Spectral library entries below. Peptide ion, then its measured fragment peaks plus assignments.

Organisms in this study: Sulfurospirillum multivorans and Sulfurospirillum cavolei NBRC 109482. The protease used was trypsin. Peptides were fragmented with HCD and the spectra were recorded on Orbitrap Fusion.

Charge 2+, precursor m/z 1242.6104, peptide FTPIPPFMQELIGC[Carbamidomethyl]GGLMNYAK
mz[112.609] = 2
mz[112.665] = 2
mz[120.081] = 2 <imm. F>
mz[129.102] = 2 <y1-H2O>
mz[130.086] = 1 <y1-NH3>
mz[136.076] = 2 <imm. Y>
mz[147.113] = 2 <y1>
mz[173.451] = 14
mz[173.456] = 4
mz[183.149] = 19 <int PI-CO>
mz[211.144] = 9 <int PI>
mz[218.150] = 3 <y2>
mz[221.129] = 3 <a2>
mz[231.113] = 3 <b2-H2O>
mz[249.123] = 4 <b2>
mz[312.192] = 2 <int TPI>
mz[317.186] = 4
mz[328.165] = 17 <b3-H2O>
mz[342.181] = 3 <int PPF>
mz[346.176] = 7 <b3>
mz[381.214] = 3 <y3>
mz[431.265] = 8 <a4>
mz[441.249] = 2 <b4-H2O>
mz[459.260] = 5 <b4>
mz[473.222] = 3 <int PPFM>
mz[478.231] = 1 <y4-NH3>
mz[495.256] = 4 <y4>
mz[535.288] = 1
mz[601.279] = 2 <int PPFMQ>
mz[626.298] = 2 <y5>
mz[644.297] = 2
mz[730.324] = 3 <int PPFMQE>
mz[746.353] = 1 <int PFMQEL>
mz[796.401] = 1 <y7>
mz[843.407] = 5
mz[853.425] = 3 <y8>
mz[904.913] = 4
mz[931.477] = 1 <b8>
mz[956.492] = 9
mz[964.958] = 1 <y17++>
mz[1004.481] = 2 <y18-H2O++>
mz[1013.484] = 100 <y18++>
mz[1053.452] = 1 <y10-NH3>
mz[1070.475] = 12 <y10>
mz[1118.551] = 1 <y20++>
mz[1119.056] = 2 <y20++ isotope>
mz[1173.545] = 1
mz[1183.562] = 4 <y11>
mz[1287.587] = 2
mz[1296.644] = 3 <y12>
mz[1400.671] = 2
mz[1425.688] = 2 <y13>
mz[1531.714] = 1
mz[1553.748] = 2 <y14>
mz[1685.786] = 1
mz[1928.907] = 1 <y17>
Chance of being right: 0.99

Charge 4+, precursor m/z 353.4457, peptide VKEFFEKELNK
mz[120.081] = 3 <imm. F>
mz[129.066] = 3
mz[129.102] = 100 <y1-H2O>
mz[130.086] = 16 <y1-NH3>
mz[136.076] = 7
mz[147.113] = 17 <y1>
mz[195.113] = 5
mz[197.129] = 3
mz[209.092] = 5
mz[213.123] = 4
mz[215.139] = 4
mz[222.124] = 4
mz[223.108] = 2
mz[226.119] = 14
mz[228.171] = 3 <b2>
mz[231.113] = 6
mz[231.149] = 4
mz[238.647] = 4
mz[239.114] = 2
mz[240.134] = 20
mz[241.118] = 6
mz[243.134] = 2
mz[244.129] = 7 <y2-NH3>
mz[249.123] = 13
mz[258.145] = 6
mz[259.108] = 2
mz[261.156] = 14 <y2>
mz[267.149] = 4
mz[268.129] = 3
mz[275.208] = 5
mz[277.118] = 7
mz[286.140] = 5
mz[289.670] = 5
mz[292.166] = 5
mz[307.679] = 2 <y5-NH3++>
mz[313.191] = 6
mz[339.203] = 3 <b3-H2O>
mz[351.166] = 4
mz[357.213] = 5 <b3>
mz[360.192] = 3
mz[369.177] = 5 <int EKE-H2O>
mz[371.229] = 2 <int KEL>
mz[371.708] = 6 <y6-H2O++>
mz[374.240] = 8 <y3>
mz[377.219] = 9
mz[387.188] = 2 <int EKE>
mz[387.203] = 4 <int KEF-H2O>
mz[388.187] = 7
mz[405.214] = 6 <int KEF>
mz[433.209] = 5
mz[438.272] = 6
mz[454.248] = 3 <y7++>
mz[459.261] = 3
mz[468.246] = 3
mz[482.262] = 2
mz[485.273] = 7 <y4-H2O>
mz[503.283] = 11 <y4>
mz[534.255] = 2 <int FEKE>
mz[551.356] = 3
mz[631.378] = 7 <y5>
mz[681.325] = 3
mz[760.422] = 4 <y6>
mz[792.358] = 2
mz[907.490] = 2 <y7>
Chance of being right: 0.99

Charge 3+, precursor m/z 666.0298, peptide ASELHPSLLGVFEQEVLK
mz[110.071] = 14 <imm. H>
mz[120.081] = 90 <imm. F>
mz[129.102] = 27 <y1-H2O>
mz[130.086] = 10 <y1-NH3>
mz[136.076] = 16
mz[147.113] = 21 <y1>
mz[159.077] = 6 <b2>
mz[173.128] = 4 <int SL-CO>
mz[173.453] = 12
mz[175.119] = 7
mz[200.139] = 10
mz[201.123] = 6 <int SL>
mz[207.113] = 5
mz[215.139] = 5
mz[219.149] = 6
mz[228.134] = 8
mz[229.118] = 5 <int EV>
mz[239.114] = 6
mz[240.098] = 5 <int EQ-H2O>
mz[249.123] = 14 <int FE-CO>
mz[258.108] = 8 <int EQ>
mz[260.197] = 15 <y2>
mz[277.118] = 17 <int FE>
mz[353.157] = 4
mz[357.177] = 9 <int QEV>
mz[359.265] = 10 <y3>
mz[369.140] = 6 <int EQE-H2O>
mz[387.151] = 4 <int EQE>
mz[404.222] = 6
mz[405.177] = 7 <int FEQ>
mz[446.743] = 16 <y7++>
mz[460.764] = 6
mz[466.241] = 5
mz[468.209] = 5
mz[488.308] = 11 <y4>
mz[510.268] = 14 <a5>
mz[516.289] = 17
mz[534.220] = 11 <int FEQE>
mz[538.263] = 36 <b5>
mz[538.809] = 5
mz[595.284] = 21
mz[598.356] = 4 <y5-H2O>
mz[599.340] = 9 <y5-NH3>
mz[616.367] = 32 <y5>
mz[629.374] = 18
mz[633.289] = 10
mz[722.348] = 8 <b7>
mz[727.400] = 8 <y6-H2O>
mz[745.410] = 50 <y6>
mz[776.442] = 10
mz[807.437] = 12 <a8>
mz[817.421] = 12 <b8-H2O>
mz[835.432] = 35 <b8>
mz[855.401] = 13
mz[863.474] = 18
mz[892.479] = 100 <y7>
mz[948.516] = 18 <b9>
mz[991.550] = 6 <y8>
mz[992.513] = 7
mz[1005.537] = 80 <b10>
mz[1048.569] = 27 <y9>
mz[1076.610] = 6 <a11>
mz[1102.603] = 8
mz[1104.606] = 33 <b11>
Chance of being right: 0.99